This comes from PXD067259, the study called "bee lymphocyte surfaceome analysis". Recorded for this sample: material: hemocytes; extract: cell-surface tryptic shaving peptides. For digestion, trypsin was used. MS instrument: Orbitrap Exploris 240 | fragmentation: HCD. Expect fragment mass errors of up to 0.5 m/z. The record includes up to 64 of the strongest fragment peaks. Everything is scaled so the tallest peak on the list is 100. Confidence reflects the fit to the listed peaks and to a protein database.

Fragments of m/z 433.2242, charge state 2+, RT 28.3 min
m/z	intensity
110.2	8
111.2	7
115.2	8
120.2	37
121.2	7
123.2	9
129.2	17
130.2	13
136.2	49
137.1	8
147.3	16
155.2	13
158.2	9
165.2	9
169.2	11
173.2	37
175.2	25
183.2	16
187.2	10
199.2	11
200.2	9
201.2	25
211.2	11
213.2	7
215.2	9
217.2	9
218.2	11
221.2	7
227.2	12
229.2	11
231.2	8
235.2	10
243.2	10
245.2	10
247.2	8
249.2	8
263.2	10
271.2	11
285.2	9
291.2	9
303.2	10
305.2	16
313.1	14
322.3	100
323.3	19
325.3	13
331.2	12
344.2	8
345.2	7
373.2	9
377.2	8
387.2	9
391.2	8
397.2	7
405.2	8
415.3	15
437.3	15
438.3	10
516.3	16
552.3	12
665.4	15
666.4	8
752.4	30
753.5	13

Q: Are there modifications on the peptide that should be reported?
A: Negative.

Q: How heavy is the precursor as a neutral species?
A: 864.434 Da, which is the difference m/z − 1.00728 multiplied by 2.

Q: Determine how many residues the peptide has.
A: Peptide length = 7 residues.

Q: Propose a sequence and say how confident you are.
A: LSLDDFR [near certain]

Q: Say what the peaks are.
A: y1 at 175.2; y2 at 322.3; y3 at 437.3; y4 at 552.3; y5 at 665.4; y6 at 752.4; b2 at 201.2; y1-NH3 at 158.2; y2-NH3 at 305.2; b2-H2O at 183.2; a2 at 173.2; Imm-F at 120.2; y5 M+1 at 666.4; y6 M+1 at 753.5

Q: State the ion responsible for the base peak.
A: m/z 322.3 represents y2, namely the last 2 residues (FR), charge 1+.

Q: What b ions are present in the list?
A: b2.

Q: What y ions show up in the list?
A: y1, y2, y3, y4, y5 and y6.